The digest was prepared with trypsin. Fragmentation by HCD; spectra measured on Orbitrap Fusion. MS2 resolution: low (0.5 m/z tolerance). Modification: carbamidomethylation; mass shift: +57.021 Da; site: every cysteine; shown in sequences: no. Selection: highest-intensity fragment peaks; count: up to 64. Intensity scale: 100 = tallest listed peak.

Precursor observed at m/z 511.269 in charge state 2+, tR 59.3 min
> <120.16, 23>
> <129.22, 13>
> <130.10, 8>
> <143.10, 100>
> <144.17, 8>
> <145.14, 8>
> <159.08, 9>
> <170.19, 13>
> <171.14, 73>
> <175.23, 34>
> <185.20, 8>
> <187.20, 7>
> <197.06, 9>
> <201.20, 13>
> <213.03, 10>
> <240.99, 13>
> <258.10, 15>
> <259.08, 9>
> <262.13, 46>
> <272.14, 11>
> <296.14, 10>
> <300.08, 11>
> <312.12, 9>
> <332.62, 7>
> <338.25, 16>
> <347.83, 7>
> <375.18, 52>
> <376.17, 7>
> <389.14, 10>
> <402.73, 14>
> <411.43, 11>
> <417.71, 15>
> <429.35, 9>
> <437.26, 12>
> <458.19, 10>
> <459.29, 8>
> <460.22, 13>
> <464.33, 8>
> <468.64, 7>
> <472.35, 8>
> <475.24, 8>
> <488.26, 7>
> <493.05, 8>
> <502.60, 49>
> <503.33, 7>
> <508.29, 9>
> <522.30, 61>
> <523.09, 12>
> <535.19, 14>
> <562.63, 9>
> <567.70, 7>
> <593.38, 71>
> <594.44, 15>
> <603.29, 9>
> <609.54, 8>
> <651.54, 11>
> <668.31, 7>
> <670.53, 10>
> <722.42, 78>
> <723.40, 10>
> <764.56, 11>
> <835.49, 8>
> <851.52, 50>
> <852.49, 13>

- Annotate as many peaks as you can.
  175.23 = y1 | 262.13 = y2 | 375.18 = y3 | 522.30 = y4 | 593.38 = y5 | 722.42 = y6 | 851.52 = y7 | 171.14 = b2 | 300.08 = b3 | 429.35 = b4 | 143.10 = a2 | 272.14 = a3 | 502.60 = precursor-H2O++ | 120.16 = imm F | 376.17 = y3 isotope | 594.44 = y5 isotope | 723.40 = y6 isotope | 852.49 = y7 isotope

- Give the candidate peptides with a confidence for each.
  GLEEAFLSR
Confidence: 99%

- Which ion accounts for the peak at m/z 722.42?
  m/z 722.42: y6, the last 6 residues (EAFLSR), charge 1+.

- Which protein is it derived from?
  Apolipoprotein A1/A4/E (TK0001_0848, A0A2N9AJV8), residues 441 to 449 (not unique: other genes encoding it, 1).

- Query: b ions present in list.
  b2, b3 and b4.

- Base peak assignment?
  Ion a2 is the peak at m/z 143.10: the first 2 residues (GL), charge 1+, minus CO.